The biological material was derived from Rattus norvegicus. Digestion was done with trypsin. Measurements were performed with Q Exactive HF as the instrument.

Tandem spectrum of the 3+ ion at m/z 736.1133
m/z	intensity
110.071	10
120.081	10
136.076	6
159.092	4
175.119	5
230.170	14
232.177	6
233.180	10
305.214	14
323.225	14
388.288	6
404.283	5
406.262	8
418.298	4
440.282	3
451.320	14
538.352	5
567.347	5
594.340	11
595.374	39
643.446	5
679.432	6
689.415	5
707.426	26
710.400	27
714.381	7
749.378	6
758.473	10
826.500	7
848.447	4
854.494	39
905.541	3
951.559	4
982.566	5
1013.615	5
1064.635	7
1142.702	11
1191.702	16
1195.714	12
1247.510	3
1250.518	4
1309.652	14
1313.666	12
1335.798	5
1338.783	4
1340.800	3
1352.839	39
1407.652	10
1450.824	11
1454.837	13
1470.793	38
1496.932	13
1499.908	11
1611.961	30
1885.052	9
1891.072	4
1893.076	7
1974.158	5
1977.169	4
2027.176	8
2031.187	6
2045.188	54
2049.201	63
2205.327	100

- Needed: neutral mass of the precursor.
  Neutral mass: 2205.318 Da; formula: (m/z − 1.00728) × 3.

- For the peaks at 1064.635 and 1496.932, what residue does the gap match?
  The gap comes to 432.297. The residue that fits is lysine (K) with a TMTpro tag, residue mass 432.302.

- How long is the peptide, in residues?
  Its length is 12 residues.

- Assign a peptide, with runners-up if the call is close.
  (tmtpro)-TTSLFPIK(tmtpro)N(deam)GSK(tmtpro) - 99%

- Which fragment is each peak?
  854.494 [b5], 595.374 [y3], 1352.839 [y7], 1611.961 [b9], 710.400 [y4], 707.426 [b4], 305.214 [cleaved tag], 451.320 [y1], 1496.932 [b8], 1142.702 [y5], 1499.908 [y8], 594.340 [b3], 120.081 [imm(F)], 758.473 [internal-PIK(tmtpro)N(deam)], 406.262 [b1], 826.500 [a5], 1064.635 [b7], 679.432 [a4], 689.415 [b4-H2O], 538.352 [y2], 567.347 [y10^3], 643.446 [internal-PIK(tmtpro)]